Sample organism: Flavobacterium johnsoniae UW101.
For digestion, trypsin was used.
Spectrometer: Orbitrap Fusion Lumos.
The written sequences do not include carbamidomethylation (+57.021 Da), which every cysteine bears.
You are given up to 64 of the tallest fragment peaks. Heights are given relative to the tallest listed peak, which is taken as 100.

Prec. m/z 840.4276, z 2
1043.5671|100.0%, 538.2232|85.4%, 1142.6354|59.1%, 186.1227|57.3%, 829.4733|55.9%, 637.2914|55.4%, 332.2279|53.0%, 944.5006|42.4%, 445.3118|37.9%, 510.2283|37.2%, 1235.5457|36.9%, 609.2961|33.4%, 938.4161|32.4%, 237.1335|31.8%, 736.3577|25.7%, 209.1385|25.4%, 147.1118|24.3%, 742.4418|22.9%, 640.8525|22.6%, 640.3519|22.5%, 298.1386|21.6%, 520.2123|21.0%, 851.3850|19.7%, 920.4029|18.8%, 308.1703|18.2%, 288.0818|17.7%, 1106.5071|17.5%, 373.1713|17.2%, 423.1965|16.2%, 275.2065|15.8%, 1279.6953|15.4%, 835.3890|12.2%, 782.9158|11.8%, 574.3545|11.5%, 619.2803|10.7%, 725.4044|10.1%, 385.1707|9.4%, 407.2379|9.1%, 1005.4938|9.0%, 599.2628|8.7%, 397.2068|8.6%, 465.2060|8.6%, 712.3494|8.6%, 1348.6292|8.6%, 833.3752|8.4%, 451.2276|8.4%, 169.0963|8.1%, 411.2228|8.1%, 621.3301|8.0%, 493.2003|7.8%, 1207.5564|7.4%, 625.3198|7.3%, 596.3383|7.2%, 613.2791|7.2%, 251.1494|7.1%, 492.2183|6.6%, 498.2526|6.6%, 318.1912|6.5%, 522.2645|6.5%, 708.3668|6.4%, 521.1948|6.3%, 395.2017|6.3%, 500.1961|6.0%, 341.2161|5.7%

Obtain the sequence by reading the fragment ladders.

With m/z 840.4276 and charge 2+, the precursor has a neutral mass of 1678.841 Da.

We read the y series from the C-terminus, starting from water plus a proton (19.018):
y1 147.1118: +128.0940 = K
y2 275.2065: +128.0947 = K
y3 332.2279: +57.0214 = G
y4 445.3118: +113.0839 = L/I
y5 574.3545: +129.0427 = E
y7 742.4418: +168.0873 = a gap, perhaps A + P
y8 829.4733: +87.0315 = S
y9 944.5006: +115.0273 = D
y10 1043.5671: +99.0665 = V
y11 1142.6354: +99.0683 = V
y12 1279.6953: +137.0599 = H
Delta mass, final y ion to intact peptide (MH+): 400.15 = a gap of unknown composition

b ladder from the N-terminus, baseline proton = 1.007:
b? 288.0818: +287.0745 = a gap of unknown composition
b? 538.2232: +250.1414 = a gap, perhaps H + L/I
b? 637.2914: +99.0682 = V
b? 736.3577: +99.0663 = V
b? 851.3850: +115.0273 = D
b? 938.4161: +87.0311 = S
b? 1106.5071: +168.0910 = a gap, perhaps A + P
b? 1235.5457: +129.0386 = E
b? 1348.6292: +113.0835 = L/I
Gap between the last b ion and the whole peptide (MH+, less water): 313.21 = a gap of unknown composition

From b 288.0818, y 1279.6953 and the neutral mass: 113.08 = L/I

Result: [287.0745 Da]LHVVDS[168.0910 Da]ELGKK, incomplete where a mass is shown. L = Leu or Ile.

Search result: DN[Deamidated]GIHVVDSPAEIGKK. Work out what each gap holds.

287.0745: DN[Deamidated]G, 287.075 by calculation
168.0910: PA, 168.090 by calculation
The whole peptide comes to 1678.853 Da, against 1678.841 measured.

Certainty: 0.99
Ions assigned: 147.1118 [y1] | 275.2065 [y2] | 332.2279 [y3] | 445.3118 [y4] | 574.3545 [y5] | 742.4418 [y7] | 829.4733 [y8] | 944.5006 [y9] | 1043.5671 [y10] | 1142.6354 [y11] | 1279.6953 [y12] | 640.3519 [y12^2] | 725.4044 [y14^2] | 782.9158 [y15^2] | 288.0818 [b3] | 538.2232 [b5] | 637.2914 [b6] | 736.3577 [b7] | 851.3850 [b8] | 938.4161 [b9] | 1106.5071 [b11] | 1235.5457 [b12] | 1348.6292 [b13] | 520.2123 [b5-H2O] | 521.1948 [b5-NH3] | 619.2803 [b6-H2O] | 833.3752 [b8-H2O] | 920.4029 [b9-H2O] | 510.2283 [a5] | 609.2961 [a6] | 708.3668 [a7] | 1207.5564 [a12] | 169.0963 [PA internal] | 186.1227 [GK internal] | 209.1385 [HV-CO internal] | 237.1335 [HV internal] | 251.1494 [IH internal] | 298.1386 [PAE internal] | 308.1703 [GIH internal] | 385.1707 [SPAE internal] | 407.2379 [GIHV internal] | 411.2228 [PAEI internal] | 423.1965 [N[Deamidated]GIH internal] | 451.2276 [HVVD internal] | 596.3383 [PAEIGK internal] | 640.8525 [y12^2+i]